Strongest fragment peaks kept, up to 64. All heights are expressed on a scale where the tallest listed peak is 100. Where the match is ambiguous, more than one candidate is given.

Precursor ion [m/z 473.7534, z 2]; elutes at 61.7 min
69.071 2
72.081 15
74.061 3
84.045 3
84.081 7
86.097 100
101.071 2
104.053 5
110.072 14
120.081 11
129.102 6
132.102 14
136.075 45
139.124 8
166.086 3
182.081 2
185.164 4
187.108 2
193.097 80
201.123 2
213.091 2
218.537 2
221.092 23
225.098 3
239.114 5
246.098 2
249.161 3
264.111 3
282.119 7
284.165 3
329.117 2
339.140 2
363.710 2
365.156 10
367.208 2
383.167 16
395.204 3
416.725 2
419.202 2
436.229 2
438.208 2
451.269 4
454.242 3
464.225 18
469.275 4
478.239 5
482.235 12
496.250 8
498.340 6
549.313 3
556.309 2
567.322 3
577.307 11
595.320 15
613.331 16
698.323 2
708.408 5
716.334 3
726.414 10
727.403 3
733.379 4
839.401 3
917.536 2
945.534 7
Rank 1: GYIGSHTVL, probability 0.99
Mods: none; Calculated monoisotopic mass: 945.4920 Da; Intensity explained: 69%; Cleavages seen: 6 of 8; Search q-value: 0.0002; Protein match: UDP-glucose 4-epimerase (GALE, Q14376); Precursor neutral mass: 945.492 Da; Order taken from the database: G1-Y2, H6-T7
Fragment matches: 72.081 immonium V, 74.061 immonium T, 86.097 immonium L/I, 110.072 immonium H, 132.102 y1, 136.075 immonium Y, 193.097 a2, 201.123 internal TV, 221.092 b2, 225.098 internal SH, 239.114 internal HT, 264.111 internal GSH-H2O, 282.119 internal GSH, 363.710 y7++, 383.167 internal GSHT, 395.204 internal IGSH, 451.269 y4-H2O, 469.275 y4, 556.309 y5, 595.320 y6-H2O, 613.331 y6, 698.323 b7-H2O, 708.408 y7-H2O, 716.334 b7, 726.414 y7

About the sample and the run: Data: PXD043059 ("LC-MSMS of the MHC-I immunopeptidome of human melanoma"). Source organism: Homo sapiens. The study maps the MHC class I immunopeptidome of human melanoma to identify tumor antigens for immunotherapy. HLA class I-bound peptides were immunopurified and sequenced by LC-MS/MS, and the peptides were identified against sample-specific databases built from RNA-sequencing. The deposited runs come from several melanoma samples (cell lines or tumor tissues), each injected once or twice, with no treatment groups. Experimental condition: extract: MHC class I immunoprecipitated peptides. Which protease was used? None; the peptides were measured undigested. Acquisition instrument: orbitrap.